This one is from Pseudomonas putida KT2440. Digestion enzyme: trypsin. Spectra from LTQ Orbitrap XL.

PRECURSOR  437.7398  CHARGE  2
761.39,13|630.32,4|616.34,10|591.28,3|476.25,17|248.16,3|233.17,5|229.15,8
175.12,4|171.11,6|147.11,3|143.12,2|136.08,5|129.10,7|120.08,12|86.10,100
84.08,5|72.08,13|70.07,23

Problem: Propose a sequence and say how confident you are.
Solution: LGIDPMTK, 99%

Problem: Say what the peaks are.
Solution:
| m/z | ion |
|---|---|
| 147.11 | y1 |
| 248.16 | y2 |
| 476.25 | y4 |
| 591.28 | y5 |
| 761.39 | y7 |
| 171.11 | b2 |
| 129.10 | y1-H2O |
| 143.12 | a2 |
| 70.07 | imm P |
| 84.08 | imm K-NH3 |
| 86.10 | imm L/I |

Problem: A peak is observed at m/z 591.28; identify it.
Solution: You are looking at y5 at m/z 591.28, which corresponds to the last 5 residues (DPMTK), charge 1+.

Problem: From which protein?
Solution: Nicotinate phosphoribosyltransferase (pncB, Q88DF7), residues 305 to 312.

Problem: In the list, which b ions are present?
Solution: b2.